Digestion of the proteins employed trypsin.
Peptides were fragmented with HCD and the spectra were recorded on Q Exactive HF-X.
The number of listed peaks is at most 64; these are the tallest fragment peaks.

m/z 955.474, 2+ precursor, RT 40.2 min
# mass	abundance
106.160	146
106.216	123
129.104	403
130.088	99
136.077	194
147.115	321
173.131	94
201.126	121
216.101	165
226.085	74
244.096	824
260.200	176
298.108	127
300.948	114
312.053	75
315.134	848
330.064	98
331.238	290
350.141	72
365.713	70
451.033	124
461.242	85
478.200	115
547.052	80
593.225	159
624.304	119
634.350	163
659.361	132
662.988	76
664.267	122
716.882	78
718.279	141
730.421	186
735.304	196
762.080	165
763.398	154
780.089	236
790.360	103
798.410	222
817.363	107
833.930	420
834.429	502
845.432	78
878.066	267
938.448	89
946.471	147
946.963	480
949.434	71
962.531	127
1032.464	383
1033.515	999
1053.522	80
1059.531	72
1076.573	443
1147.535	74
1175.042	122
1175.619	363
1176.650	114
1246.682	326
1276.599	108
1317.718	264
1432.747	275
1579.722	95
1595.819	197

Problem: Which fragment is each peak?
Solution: y(1) +K = 147.115, y(2) +L = 260.200, y(3) +A = 331.238, y(6) +STD = 634.350, y(7) +E = 763.398, y(8) +A = 834.429, y(9) +K = 962.531, y(10) +N = 1076.573, y(12) +AV = 1246.682, y(13) +A = 1317.718, y(13)^2+ = 659.361, y(14) +D = 1432.747, y(14)^2+ = 716.882, y(15) +Y = 1595.819, y(15)^2+ = 798.410, y(16)^2+ +A = 833.930, b(2) +NE = 244.096, b(3) +A = 315.134, b(4) +Y = 478.200, b(5) +D = 593.225, b(6) +A = 664.267, b(7) +A = 735.304, b(12) = 1276.599, b(15) +STD = 1579.722, b(15)^2+ = 790.360, y(1)-H2O = 129.104, y(1)-NH3 = 130.088, b(2)-H2O = 226.085, b(3)-NH3 = 298.108, b(7)-NH3 = 718.279, b(16)-NH3^2+ = 817.363, a(2) = 216.101, precursor-H2O^2+ = 946.471, precursor-NH3^2+ = 946.963, internal AYD = 350.141, imm. Y = 136.077

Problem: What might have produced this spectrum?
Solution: NEAYDAAVNKAESTDALK, 0.99

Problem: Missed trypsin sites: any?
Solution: Yes; the enzyme missed 1, after K10.